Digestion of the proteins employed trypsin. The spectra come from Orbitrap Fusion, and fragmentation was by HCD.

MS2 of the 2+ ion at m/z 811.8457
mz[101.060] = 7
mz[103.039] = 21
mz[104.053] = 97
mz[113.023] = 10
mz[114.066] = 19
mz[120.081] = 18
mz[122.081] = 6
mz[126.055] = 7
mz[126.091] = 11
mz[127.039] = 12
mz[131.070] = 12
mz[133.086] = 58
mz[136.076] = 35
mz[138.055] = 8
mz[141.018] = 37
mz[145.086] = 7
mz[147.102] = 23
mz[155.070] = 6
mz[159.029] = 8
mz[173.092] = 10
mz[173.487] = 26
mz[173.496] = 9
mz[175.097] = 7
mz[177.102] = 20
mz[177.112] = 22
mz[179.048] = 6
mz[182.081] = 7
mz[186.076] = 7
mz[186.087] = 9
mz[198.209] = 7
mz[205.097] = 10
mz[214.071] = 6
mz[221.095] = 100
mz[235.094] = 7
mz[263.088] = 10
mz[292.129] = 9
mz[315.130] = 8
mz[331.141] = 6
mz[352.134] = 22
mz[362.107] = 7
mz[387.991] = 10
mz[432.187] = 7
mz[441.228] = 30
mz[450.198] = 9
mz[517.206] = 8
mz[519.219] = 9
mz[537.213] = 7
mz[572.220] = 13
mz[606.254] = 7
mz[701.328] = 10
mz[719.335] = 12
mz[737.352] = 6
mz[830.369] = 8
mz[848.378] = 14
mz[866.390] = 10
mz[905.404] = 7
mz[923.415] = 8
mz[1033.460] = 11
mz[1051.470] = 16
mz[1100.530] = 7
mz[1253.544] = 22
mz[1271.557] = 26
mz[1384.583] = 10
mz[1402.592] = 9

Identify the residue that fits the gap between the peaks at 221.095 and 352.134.
The spacing of 131.039 matches methionine (M), whose residue mass is 131.040.

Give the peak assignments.
m/z 221.095: y2 +MA
m/z 352.134: y3 +M
m/z 572.220: y5 +YG
m/z 205.097: b2 +GF
m/z 292.129: b3 +S
m/z 450.198: b5 +GT
m/z 737.352: b8 +SSL
m/z 866.390: b9 +E
m/z 923.415: b10 +G
m/z 1051.470: b11 +Q
m/z 1271.557: b13 +YG
m/z 1402.592: b14 +M
m/z 331.141: b4-H2O
m/z 432.187: b5-H2O
m/z 519.219: b6-H2O
m/z 606.254: b7-H2O
m/z 719.335: b8-H2O
m/z 848.378: b9-H2O
m/z 905.404: b10-H2O
m/z 1033.460: b11-H2O
m/z 1253.544: b13-H2O
m/z 1384.583: b14-H2O
m/z 177.102: a2
m/z 186.087: internal GQ
m/z 235.094: internal MM-CO
m/z 263.088: internal MM
m/z 315.130: internal EGQ
m/z 104.053: immonium M
m/z 120.081: immonium F
m/z 136.076: immonium Y

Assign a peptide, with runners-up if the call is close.
GFSGTSSLEGQYGMMA, 99%

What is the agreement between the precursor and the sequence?
The deviation from the calculated m/z of 811.8449 is +1.0 ppm.